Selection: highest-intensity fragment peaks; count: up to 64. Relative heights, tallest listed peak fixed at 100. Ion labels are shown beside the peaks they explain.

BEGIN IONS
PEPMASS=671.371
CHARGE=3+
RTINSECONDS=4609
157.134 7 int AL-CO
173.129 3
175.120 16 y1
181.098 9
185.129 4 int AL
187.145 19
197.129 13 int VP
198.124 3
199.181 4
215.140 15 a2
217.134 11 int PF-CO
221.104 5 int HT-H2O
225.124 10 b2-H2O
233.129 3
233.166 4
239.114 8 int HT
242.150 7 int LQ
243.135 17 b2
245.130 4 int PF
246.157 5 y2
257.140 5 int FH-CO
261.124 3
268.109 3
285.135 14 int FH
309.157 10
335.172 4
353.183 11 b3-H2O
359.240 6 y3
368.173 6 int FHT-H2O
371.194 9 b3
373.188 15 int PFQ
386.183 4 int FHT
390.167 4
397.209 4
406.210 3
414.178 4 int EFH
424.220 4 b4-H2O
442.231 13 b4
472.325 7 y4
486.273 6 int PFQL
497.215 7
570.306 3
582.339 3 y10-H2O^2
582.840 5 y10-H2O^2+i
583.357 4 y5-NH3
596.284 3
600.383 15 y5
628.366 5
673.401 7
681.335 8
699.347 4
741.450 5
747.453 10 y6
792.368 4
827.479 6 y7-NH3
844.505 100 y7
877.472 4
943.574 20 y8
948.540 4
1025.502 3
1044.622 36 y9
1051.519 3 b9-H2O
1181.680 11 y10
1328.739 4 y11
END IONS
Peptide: (fo)-TLQALEFHTVPFQLLAR, probability 85%
Mods: formylation on the N-terminus
Elemental formula: C94H146N24O25
Calculated monoisotopic mass: 2011.0891 Da
Bonds covered: 14 of 16
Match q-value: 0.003
From protein: Galectin-3-binding protein (LGALS3BP, Q08380)
Protein positions: 377-393
Order not shown by the fragments: T1-L2, L5-E6

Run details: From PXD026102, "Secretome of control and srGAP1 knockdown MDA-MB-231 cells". The sample under study is from Homo sapiens. Experimental condition: strain: MDA-MB-231; material: conditioned medium (secretome); health: breast cancer; time: 48 h conditioning. Proteins were cut into peptides with trypsin. The instrument was Q Exactive HF.